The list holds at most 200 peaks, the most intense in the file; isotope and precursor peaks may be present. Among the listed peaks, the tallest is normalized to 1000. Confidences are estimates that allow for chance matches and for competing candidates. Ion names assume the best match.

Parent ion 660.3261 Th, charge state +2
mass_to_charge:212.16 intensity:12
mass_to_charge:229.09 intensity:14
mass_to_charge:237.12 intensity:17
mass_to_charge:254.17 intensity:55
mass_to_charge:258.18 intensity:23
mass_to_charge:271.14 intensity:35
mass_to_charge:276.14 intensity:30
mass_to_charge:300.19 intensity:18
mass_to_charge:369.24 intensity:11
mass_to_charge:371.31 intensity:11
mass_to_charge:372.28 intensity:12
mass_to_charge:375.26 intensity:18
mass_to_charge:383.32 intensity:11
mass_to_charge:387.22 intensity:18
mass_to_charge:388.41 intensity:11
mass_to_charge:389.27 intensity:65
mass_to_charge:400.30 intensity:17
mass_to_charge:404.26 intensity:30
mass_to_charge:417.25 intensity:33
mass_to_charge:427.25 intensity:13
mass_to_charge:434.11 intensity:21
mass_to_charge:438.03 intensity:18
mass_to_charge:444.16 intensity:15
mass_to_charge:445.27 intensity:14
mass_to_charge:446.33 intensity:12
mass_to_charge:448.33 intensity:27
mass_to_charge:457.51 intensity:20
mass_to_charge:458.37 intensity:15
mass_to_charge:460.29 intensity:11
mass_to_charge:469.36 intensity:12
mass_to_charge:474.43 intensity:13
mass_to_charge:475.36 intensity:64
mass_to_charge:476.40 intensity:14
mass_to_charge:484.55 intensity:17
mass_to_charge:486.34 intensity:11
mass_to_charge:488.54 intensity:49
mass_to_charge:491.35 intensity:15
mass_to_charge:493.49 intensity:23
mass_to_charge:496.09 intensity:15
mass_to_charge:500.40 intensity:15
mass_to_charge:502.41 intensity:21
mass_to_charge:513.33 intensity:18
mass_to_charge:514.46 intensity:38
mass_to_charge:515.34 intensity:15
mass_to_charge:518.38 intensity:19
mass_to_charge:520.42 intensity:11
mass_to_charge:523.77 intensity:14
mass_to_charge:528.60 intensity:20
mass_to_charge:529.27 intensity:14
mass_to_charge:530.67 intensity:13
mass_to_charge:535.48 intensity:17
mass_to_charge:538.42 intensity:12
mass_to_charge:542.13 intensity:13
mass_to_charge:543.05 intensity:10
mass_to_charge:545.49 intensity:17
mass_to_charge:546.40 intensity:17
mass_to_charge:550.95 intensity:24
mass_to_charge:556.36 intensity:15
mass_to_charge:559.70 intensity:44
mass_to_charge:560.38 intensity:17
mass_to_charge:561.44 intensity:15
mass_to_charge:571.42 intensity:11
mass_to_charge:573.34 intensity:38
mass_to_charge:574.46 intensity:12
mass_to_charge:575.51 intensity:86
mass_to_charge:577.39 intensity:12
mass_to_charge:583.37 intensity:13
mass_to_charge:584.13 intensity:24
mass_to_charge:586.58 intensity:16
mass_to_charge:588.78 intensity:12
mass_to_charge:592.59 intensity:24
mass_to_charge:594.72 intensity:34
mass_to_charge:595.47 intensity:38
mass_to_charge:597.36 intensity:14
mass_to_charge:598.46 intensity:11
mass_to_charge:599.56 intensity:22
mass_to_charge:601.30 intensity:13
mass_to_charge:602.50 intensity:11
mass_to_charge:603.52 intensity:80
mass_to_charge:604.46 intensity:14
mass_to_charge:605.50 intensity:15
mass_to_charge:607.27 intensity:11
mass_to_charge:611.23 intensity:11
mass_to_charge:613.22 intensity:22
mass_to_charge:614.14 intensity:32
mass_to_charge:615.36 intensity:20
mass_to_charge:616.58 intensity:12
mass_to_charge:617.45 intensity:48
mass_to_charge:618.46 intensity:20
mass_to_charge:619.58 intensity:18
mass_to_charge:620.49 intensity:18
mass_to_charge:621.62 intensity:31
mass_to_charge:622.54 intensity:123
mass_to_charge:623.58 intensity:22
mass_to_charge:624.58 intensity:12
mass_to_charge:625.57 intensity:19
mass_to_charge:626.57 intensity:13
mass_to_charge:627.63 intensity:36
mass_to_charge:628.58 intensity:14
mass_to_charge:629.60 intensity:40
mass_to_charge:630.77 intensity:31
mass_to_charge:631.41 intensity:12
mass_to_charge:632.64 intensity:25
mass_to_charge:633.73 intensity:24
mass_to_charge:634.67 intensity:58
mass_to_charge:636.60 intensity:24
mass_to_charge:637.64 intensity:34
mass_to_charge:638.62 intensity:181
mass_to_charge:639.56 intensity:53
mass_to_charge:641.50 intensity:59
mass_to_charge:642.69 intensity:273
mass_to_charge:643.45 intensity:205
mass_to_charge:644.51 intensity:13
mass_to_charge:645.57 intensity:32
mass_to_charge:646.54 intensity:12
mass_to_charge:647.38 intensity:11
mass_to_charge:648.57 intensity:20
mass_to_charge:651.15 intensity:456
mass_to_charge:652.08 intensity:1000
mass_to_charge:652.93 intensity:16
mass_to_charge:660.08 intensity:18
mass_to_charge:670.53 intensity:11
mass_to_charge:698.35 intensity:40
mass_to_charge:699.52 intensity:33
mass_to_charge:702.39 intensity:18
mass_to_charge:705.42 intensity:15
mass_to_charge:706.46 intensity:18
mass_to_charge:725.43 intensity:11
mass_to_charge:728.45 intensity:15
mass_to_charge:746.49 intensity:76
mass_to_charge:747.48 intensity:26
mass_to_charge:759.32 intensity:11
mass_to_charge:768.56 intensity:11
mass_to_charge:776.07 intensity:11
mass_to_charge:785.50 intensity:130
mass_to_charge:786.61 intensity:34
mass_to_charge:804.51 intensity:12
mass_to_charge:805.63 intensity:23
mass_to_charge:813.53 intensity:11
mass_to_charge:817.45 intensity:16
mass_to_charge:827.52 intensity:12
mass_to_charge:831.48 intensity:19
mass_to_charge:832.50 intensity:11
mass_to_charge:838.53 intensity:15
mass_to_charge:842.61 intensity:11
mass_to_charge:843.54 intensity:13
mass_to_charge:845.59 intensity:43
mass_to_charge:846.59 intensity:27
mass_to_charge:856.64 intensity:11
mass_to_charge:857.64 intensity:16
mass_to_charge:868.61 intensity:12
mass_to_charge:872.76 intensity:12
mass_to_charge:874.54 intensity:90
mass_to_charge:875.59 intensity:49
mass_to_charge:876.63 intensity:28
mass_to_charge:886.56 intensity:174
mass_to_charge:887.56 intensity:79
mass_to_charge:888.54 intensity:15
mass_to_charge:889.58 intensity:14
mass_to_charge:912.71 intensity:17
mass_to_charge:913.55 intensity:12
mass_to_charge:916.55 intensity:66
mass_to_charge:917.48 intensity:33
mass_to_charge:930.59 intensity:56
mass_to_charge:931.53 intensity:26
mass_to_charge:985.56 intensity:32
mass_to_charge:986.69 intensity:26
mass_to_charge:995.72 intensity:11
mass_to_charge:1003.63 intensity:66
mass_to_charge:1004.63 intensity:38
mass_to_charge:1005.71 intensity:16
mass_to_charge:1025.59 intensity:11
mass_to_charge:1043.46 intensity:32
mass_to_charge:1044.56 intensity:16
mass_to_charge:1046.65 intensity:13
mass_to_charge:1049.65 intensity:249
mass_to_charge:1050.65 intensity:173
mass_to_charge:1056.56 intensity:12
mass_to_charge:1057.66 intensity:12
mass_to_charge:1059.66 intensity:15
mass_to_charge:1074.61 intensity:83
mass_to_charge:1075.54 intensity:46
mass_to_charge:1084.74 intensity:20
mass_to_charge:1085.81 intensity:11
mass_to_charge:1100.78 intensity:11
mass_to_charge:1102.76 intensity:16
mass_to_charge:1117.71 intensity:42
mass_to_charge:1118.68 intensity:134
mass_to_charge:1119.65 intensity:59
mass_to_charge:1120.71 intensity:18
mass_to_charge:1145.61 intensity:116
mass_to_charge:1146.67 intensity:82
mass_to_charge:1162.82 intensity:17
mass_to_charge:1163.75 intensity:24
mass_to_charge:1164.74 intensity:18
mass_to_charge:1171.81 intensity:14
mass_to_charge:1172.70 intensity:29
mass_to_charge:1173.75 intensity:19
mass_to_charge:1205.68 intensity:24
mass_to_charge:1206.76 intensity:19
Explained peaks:
y(4) 404.26
y(5) +A 475.36
y(6) +F 622.54
y(7) +Y 785.50
y(8) +T 886.56
y(9) +Y 1049.65
y(10) +R 1205.68
y(10)^2 603.52
b(5) 698.35
b(6) +F 845.59
b(7) +A 916.55
b(8) +S 1003.63
b(9) +A 1074.61
b(10) +A 1145.61
b(2)-NH3 254.17
b(3)-NH3 417.25
b(8)-H2O 985.56
prec-H2O^2 651.15
y(5) isotope 476.40
y(6) isotope 623.58
y(7) isotope 786.61
b(6) isotope 846.59
y(8) isotope 887.56
b(7) isotope 917.48
b(8) isotope 1004.63
y(9) isotope 1050.65
b(9) isotope 1075.54
b(10) isotope 1146.67
y(10) isotope 1206.76
Peptide candidates:
- NRYTYFASAAR: 99%
Modifications: none; Elemental formula: C59H86N18O17; Precursor error: -3.2 ppm; Matched intensity: 31%; Bond coverage: 10 of 10; Stretches of unproven order: none

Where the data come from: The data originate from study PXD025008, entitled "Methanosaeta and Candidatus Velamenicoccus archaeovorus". Enzyme used for proteolysis: trypsin. Fragment spectra were generated by CID and measured on LTQ Orbitrap Velos. Expect fragment mass errors of up to 0.5 m/z.